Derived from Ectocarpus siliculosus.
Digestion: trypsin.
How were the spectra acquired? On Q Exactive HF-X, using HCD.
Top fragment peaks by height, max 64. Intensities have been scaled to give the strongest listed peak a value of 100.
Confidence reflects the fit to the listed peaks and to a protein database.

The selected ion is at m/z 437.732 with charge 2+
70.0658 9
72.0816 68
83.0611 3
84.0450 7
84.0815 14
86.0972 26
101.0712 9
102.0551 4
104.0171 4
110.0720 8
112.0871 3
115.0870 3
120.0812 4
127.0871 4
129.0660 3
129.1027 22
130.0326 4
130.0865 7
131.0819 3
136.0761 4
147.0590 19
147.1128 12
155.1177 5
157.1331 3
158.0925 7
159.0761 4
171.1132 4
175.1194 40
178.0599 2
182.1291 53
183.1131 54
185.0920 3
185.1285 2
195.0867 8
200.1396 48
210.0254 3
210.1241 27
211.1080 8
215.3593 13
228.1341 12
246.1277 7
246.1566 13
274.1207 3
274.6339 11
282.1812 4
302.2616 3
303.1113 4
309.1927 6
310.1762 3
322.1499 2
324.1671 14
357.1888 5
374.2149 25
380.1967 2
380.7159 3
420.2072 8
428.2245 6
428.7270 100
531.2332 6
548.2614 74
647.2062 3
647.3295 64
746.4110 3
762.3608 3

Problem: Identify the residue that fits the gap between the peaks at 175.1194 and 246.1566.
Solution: Gap: 71.0372 | Match: alanine (A) | Residue mass: 71.0371

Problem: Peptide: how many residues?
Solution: The peptide is 7 residues long.

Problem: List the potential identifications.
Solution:
1) QVVC(+71.04)QAR - good, 90%

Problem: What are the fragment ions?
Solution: Imm-V 72.0816; Imm-Q-NH3 84.0450; a1+ 101.0712; Imm-R-NH3 112.0871; y1-NH3+ 158.0925; y1+ 175.1194; a2+ 200.1396; b2-H2O+ 210.1241; b2-NH3+ 211.1080; b2+ 228.1341; int VC(+71.04)-CO 246.1277; y2+ 246.1566; int VC(+71.04) 274.1207; y4++ 274.6339; int C(+71.04)Q 303.1113; b3-H2O+ 309.1927; b3-NH3+ 310.1762; y5++ 324.1671; y3-NH3+ 357.1888; y3+ 374.2149; prec-H2O++ 428.7270; y4-NH3+ 531.2332; y4+ 548.2614; y5+ 647.3295

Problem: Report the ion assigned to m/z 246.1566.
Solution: Peak at m/z 246.1566, assigned y2+: the last 2 residues (AR), charge 1+.

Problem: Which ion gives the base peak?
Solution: Peak at m/z 428.7270, assigned prec-H2O++: the whole peptide after loss of water.

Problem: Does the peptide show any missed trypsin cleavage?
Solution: None.

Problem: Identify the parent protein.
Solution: Delta-aminolevulinic acid dehydratase (ALAD, D8LEC7), residues 234 to 240.